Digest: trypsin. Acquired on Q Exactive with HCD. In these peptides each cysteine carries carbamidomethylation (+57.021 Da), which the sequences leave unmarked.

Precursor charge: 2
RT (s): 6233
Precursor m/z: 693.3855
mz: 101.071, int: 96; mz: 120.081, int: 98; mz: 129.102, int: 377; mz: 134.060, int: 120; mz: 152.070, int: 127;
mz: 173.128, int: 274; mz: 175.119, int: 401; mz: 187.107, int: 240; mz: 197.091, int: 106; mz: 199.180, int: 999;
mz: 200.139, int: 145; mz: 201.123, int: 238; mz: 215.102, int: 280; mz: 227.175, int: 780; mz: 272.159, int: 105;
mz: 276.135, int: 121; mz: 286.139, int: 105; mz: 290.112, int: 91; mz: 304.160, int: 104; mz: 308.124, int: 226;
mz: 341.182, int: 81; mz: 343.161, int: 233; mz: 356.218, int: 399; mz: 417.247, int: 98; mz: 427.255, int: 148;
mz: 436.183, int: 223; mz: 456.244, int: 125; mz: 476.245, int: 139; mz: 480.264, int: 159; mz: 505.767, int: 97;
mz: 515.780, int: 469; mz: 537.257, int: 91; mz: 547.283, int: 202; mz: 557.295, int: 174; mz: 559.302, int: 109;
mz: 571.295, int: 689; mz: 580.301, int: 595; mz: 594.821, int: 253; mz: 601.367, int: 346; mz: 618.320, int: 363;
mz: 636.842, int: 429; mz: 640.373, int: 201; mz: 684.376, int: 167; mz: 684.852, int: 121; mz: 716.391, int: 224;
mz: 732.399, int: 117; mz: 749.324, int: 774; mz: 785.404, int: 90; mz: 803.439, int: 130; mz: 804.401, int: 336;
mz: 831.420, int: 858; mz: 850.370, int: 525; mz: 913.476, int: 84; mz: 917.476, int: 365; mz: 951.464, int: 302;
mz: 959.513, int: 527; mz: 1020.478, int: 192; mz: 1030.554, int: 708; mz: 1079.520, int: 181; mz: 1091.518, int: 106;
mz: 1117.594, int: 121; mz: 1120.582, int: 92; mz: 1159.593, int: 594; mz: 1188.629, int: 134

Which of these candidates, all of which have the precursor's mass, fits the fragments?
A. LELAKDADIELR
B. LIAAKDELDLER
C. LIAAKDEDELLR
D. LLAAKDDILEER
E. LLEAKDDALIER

It is E, LLEAKDDALIER. The counts of b and y ions that match are 11 for A, 7 for B, 5 for C, 6 for D and 17 for E.

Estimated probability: 0.99
Fragment assignments: y1 175.12; a2 199.18; int(AK) 200.14; b2 227.18; y2 304.16; b3 356.22; y3 417.25; b4 427.26; y8++ 480.26; y9++ 515.78; y10-H2O++ 571.30; y10++ 580.30; y5 601.37; y11++ 636.84; precursor-H2O++ 684.38; y6 716.39; b7 785.40; y7 831.42; y8 959.51; y9 1030.55; y10 1159.59